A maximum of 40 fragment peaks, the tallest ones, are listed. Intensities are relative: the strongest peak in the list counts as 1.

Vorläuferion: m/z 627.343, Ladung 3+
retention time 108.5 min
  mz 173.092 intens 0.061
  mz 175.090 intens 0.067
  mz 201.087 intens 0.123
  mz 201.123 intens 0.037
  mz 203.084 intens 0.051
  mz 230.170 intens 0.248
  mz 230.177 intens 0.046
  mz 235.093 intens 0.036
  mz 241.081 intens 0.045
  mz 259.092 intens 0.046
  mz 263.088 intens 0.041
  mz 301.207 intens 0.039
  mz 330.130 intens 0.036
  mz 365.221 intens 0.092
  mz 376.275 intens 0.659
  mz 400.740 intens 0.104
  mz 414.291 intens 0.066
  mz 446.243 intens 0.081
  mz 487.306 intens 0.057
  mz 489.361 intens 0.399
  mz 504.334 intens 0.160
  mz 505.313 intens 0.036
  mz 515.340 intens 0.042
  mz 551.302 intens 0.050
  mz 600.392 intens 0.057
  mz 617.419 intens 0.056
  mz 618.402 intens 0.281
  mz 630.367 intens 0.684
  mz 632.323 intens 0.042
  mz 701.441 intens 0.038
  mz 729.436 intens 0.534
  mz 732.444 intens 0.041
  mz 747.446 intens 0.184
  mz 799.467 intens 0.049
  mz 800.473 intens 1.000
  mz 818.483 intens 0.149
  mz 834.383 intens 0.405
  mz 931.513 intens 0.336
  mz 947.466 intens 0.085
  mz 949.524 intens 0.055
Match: (tmt)-SEWSDLLSDLQK(tmt) picked at isotope +1
Confidence in the match: 90%
Modifications: a TMT 6/10/11-plex tag on the N-terminus and a TMT 6/10/11-plex tag on K12; Chemical formula: C78[13C]8H137N17[15N]2O27; Share of listed intensity explained: 29%; Bonds covered: 8 of 11
Fragment assignments: y1 (376.275), b5 (834.383), cleaved tag (230.170), y2 (504.334), b6 (947.466), b2 (446.243), y3-NH3 (600.392), y2-NH3 (487.306), y3 (617.419), b3 (632.323), y4 (732.444)

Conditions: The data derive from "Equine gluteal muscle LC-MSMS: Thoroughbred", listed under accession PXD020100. The biological material was derived from Equus caballus. Sample conditions: strain: Thoroughbred; material: gluteus medius muscle; mixed groups: 5 RER-susceptible and 5 control horses in one TMT11 multiplex. Proteolytic enzyme: trypsin. Analysis was carried out on Q Exactive HF.